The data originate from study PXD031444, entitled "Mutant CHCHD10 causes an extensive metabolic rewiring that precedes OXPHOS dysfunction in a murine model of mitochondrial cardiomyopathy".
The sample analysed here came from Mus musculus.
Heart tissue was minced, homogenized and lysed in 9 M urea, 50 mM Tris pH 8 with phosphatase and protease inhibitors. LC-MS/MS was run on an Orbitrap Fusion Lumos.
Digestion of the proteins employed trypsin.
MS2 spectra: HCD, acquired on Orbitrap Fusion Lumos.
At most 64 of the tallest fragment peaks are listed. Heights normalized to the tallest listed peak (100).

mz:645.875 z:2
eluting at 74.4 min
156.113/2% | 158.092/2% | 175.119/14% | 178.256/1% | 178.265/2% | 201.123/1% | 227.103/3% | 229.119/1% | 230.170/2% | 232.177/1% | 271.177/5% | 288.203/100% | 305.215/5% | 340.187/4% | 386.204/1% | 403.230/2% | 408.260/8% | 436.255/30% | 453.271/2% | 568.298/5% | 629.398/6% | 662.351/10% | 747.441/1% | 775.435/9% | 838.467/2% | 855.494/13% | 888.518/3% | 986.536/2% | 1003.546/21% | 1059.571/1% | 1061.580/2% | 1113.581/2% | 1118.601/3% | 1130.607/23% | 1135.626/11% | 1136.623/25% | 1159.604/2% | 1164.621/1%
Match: [TMTpro]-MPELIDIR
Confidence in the match: almost certain, 99%
Elemental formula: C51[13C]7H100N12[15N]2O16S
Ions assigned: 158.092 y1-NH3, 175.119 y1, 201.123 int(ID-CO), 227.103 int(PE), 229.119 int(ID), 271.177 y2-NH3, 288.203 y2, 305.215 cleaved tag, 340.187 int(PEL), 386.204 y3-NH3, 403.230 y3, 408.260 a1, 436.255 b1, 453.271 int(PELI), 568.298 int(PELID), 629.398 y5, 662.351 b3, 747.441 a4, 775.435 b4, 838.467 y7-NH3, 855.494 y7, 888.518 b5, 1003.546 b6